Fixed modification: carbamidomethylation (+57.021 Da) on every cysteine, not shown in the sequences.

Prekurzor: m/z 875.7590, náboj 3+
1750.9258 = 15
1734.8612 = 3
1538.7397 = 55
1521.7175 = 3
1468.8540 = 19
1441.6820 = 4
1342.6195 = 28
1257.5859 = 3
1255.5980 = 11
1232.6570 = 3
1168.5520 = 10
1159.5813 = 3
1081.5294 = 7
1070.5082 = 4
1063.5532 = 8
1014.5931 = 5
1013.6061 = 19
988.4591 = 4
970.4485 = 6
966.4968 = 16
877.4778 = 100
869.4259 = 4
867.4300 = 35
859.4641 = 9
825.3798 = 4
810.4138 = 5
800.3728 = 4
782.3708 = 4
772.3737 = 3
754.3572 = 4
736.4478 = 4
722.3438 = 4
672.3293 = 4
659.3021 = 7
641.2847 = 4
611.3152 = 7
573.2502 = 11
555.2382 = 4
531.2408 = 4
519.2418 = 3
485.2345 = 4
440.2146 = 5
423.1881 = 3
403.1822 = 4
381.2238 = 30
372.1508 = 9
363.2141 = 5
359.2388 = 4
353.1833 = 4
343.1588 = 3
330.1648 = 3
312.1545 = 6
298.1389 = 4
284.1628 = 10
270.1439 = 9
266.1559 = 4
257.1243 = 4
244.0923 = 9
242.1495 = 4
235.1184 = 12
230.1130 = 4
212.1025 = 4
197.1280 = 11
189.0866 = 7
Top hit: STVDQQIDTVPVSSSDVGAQTEPHK
Estimated confidence: 99%
Close rivals: n/a
Modified residues: none | Calculated mass: 2624.2566 Da | Mass error: -0.5 ppm | Bond coverage: 17 of 24 | From protein: RRM domain-containing protein (A0A5K4F3L3) | Protein positions: 84-108 | Taxon: Schistosoma mansoni | Order not shown by the fragments: S1-T2, V3-D4, D8-T9, A19-Q20, T21-E22, P23-K25
Assignments: 189.0866: b2 | 197.1280: int(VP) | 212.1025: int(QT-H2O) | 230.1130: int(QT) | 235.1184: int(PH) | 242.1495: int(QI) | 244.0923: int(DQ) | 257.1243: int(QQ) | 270.1439: b3-H2O | 312.1545: int(IDT-H2O) | 330.1648: int(IDT) | 343.1588: int(VDQ) | 363.2141: y3-H2O | 372.1508: int(DQQ) | 381.2238: y3 | 403.1822: b4 | 485.2345: int(DQQI) | 531.2408: b5 | 573.2502: int(PVSSSD) | 611.3152: y5 | 641.2847: b6-H2O | 659.3021: b6 | 722.3438: y6-NH3 | 772.3737: b7 | 810.4138: y7 | 867.4300: y8 | 966.4968: y9 | 970.4485: b9-H2O | 988.4591: b9 | 1070.5082: b10-NH3 | 1081.5294: y10 | 1168.5520: y11 | 1255.5980: y12 | 1342.6195: y13 | 1441.6820: y14 | 1521.7175: y15-NH3 | 1538.7397: y15

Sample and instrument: Sample: Schistosoma mansoni. The sample: material: male head; time: adult, 45 days after mouse infection; sex: male. Enzyme: trypsin.